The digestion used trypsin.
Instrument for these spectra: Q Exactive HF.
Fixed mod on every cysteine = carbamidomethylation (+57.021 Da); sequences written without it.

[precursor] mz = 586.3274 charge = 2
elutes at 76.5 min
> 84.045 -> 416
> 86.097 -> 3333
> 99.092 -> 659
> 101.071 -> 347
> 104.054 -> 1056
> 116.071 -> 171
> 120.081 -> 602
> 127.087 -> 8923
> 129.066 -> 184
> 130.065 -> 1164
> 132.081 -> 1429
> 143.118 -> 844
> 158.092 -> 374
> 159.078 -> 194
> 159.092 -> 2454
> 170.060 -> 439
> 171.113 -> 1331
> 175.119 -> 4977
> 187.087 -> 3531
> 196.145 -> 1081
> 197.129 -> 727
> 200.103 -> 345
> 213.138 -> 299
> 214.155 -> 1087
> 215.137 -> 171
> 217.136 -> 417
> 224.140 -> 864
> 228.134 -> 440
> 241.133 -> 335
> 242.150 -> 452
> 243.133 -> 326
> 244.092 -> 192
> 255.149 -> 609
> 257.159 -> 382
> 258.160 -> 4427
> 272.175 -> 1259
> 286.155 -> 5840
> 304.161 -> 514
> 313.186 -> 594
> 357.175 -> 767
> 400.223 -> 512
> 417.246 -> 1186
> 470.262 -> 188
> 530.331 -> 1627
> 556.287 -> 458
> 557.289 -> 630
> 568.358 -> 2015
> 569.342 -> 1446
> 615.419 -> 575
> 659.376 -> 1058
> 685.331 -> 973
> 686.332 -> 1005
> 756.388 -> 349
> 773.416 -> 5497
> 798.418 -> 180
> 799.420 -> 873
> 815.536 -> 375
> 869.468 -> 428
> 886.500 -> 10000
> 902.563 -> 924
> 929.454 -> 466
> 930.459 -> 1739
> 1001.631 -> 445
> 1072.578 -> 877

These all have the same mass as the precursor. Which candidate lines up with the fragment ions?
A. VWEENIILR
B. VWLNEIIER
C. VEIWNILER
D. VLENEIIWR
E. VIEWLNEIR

Choose B, VWLNEIIER. Ion types: b and y; matched: 4 for A, 9 for B, 5 for C, 2 for D and 3 for E.

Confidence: near certain
Explained peaks: E-H2O immonium at 84.045 | L/I immonium at 86.097 | y1-NH3 at 158.092 | W immonium at 159.092 | y1 at 175.119 | int. EI-CO at 215.137 | int. LN at 228.134 | int. EI at 243.133 | int. NE at 244.092 | y4-NH3^2 at 257.159 | a2 at 258.160 | b2 at 286.155 | y2 at 304.161 | int. LNE at 357.175 | y3-NH3 at 400.223 | y3 at 417.246 | int. LNEI at 470.262 | y4 at 530.331 | y5 at 659.376 | y6-NH3 at 756.388 | y6 at 773.416 | y7-NH3 at 869.468 | y7 at 886.500 | y8 at 1072.578
Further peaks fit a co-eluting peptide: QLMIEYFAR [z=2] - b2 at 242.150 | y4 at 556.287 | y5 at 685.331 | y6 at 798.418 | y7 at 929.454